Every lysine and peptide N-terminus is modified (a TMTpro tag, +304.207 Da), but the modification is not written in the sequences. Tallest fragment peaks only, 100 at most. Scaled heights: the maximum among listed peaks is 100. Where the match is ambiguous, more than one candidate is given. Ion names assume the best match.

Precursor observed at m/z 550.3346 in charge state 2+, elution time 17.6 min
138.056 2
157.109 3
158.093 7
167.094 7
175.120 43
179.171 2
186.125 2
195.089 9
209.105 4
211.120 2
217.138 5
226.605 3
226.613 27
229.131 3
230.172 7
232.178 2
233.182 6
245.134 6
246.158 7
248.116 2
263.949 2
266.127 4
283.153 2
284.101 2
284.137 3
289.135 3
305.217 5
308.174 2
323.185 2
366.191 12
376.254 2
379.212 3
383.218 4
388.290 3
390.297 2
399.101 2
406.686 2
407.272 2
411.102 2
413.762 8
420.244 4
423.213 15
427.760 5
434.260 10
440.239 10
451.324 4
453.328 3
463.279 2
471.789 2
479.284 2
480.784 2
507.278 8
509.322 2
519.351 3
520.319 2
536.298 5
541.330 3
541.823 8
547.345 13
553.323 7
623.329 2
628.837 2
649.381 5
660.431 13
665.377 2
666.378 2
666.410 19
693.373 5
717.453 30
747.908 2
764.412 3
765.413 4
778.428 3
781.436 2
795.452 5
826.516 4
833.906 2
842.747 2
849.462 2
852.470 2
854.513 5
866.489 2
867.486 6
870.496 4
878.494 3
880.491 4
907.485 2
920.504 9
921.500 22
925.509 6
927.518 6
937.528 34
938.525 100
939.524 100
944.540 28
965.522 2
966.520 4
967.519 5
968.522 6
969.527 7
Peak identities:
175.12: y1 +R
246.16: y2 +A
383.22: y3 +H
440.24: y4 +G
553.32: y5 +I
666.41: y6 +L
434.26: b1 +E
547.35: b2 +L
660.43: b3 +I
717.45: b4 +G
854.51: b5 +H
427.76: b5++
463.28: b6++ +A
157.11: y1-H2O
158.09: y1-NH3
229.13: y2-NH3
366.19: y3-NH3
423.21: y4-NH3
536.30: y5-NH3
649.38: y6-NH3
519.35: a2
826.52: a5
541.33: precursor-H2O++
541.82: precursor-NH3++
266.13: GHA internal
308.17: IGH internal
379.21: IGHA internal
305.22: intact tag
Peptide call: ELIGHAR (99%)
Elemental formula: C42[13C]7H83N13[15N]2O13 | Error: +6.9 ppm | Cleavages seen: 6 of 6 | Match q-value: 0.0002 | Observed mass: 1098.655 Da

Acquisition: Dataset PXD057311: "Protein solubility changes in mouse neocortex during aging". Species sampled: Mus musculus. Digestion protease: trypsin. Tandem mass spectra were obtained on Orbitrap Exploris 480 by means of HCD fragmentation.